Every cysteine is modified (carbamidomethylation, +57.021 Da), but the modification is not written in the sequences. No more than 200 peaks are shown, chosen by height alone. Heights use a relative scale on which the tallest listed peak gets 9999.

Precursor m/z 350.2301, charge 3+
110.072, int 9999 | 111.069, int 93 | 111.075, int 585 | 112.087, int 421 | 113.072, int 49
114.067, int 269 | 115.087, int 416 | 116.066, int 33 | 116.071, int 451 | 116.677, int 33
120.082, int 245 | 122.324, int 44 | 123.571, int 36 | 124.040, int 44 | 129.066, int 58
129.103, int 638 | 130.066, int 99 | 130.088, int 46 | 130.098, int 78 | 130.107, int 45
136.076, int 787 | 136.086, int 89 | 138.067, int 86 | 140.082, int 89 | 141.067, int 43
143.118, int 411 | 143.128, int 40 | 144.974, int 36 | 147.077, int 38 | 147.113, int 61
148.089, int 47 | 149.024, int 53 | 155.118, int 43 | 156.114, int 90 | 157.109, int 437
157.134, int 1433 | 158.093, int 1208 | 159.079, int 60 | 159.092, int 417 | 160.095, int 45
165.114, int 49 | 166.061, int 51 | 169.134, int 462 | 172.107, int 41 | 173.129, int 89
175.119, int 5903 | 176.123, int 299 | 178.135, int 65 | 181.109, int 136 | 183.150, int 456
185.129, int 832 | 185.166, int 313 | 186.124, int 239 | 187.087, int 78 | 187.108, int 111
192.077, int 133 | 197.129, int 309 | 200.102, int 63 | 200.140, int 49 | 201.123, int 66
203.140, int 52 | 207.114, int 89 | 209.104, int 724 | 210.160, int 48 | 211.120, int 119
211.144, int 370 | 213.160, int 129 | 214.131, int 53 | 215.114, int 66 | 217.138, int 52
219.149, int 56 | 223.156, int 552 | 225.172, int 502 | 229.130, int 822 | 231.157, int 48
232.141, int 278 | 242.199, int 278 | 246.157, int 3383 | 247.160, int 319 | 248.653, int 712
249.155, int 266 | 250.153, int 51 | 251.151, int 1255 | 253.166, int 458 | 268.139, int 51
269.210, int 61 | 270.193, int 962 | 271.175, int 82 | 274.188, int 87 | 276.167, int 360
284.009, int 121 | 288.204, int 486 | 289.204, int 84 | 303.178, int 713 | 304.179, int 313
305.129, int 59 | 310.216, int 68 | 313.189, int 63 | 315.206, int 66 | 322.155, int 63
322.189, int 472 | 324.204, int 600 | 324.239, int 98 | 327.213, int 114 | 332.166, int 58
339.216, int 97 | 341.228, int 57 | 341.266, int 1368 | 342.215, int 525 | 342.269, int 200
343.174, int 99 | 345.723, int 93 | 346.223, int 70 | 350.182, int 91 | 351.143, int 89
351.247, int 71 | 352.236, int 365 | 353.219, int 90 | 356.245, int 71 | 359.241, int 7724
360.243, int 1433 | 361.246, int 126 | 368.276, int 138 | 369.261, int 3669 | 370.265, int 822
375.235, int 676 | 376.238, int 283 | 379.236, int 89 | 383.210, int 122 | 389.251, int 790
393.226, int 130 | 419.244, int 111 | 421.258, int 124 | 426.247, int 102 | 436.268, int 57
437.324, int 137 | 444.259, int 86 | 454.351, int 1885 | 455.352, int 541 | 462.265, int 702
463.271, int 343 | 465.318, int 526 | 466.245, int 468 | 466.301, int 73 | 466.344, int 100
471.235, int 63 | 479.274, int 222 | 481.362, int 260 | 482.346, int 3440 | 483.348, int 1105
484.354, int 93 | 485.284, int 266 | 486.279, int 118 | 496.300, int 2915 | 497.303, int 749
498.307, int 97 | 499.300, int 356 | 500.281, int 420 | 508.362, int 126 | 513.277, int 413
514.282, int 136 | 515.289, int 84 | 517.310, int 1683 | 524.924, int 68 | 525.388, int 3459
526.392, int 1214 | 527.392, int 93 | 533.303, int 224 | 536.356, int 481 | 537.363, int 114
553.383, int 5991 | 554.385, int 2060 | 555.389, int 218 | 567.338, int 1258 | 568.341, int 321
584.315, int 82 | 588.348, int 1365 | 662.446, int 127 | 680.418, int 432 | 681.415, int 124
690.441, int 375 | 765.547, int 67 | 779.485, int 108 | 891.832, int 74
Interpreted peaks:
y1	175.12
y2	246.16
y3	359.24
y4	496.30
y4²⁺	248.65
y5	567.34
y6	680.42
y7	779.49
b2	270.19
b3	369.26
b4	482.35
b5	553.38
b6	690.44
b6²⁺	345.72
y1-H2O	157.11
y1-NH3	158.09
y2-NH3	229.13
y3-H2O	341.23
y3-NH3	342.22
y4-NH3	479.27
b2-NH3	253.17
b3-NH3	352.24
b4-NH3	465.32
b5-NH3	536.36
a2	242.20
a3	341.27
a4	454.35
a5	525.39
a6	662.45
internal LA-CO	157.13
internal AH-CO	181.11
internal LA	185.13
internal LV-CO	185.17
internal AH	209.10
internal LV	213.16
internal HL-CO	223.16
internal HL	251.15
internal LAH	322.19
internal AHLA	393.23
internal VLAH	421.26
Imm-H	110.07
Imm-R-NH3	112.09
Imm-H 13C	111.08
y1 13C	176.12
y2 13C	247.16
y4²⁺ 13C	249.16
a3 13C	342.27
b6²⁺ 13C	346.22
y3 13C	360.24
y3 13C2	361.25
b3 13C	370.27
a4 13C	455.35
b4 13C	483.35
b4 13C2	484.35
y4 13C	497.30
y4 13C2	498.31
a5 13C	526.39
a5 13C2	527.39
b5-NH3 13C	537.36
b5 13C	554.39
b5 13C2	555.39
y5 13C	568.34
y6 13C	681.42
Possible peptides:
* RLVLAHLAR, probability 99%
Modified residues: none; Share of listed intensity explained: 77%; Cleavages seen: 7 of 8; Protein: Hexokinase-3 (HK3, P52790); Position in protein: 320-328; Precursor neutral mass: 1047.668 Da; Order taken from the database: R1-L2

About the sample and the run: Sample origin: Homo sapiens. The experiment used HCD for fragmentation.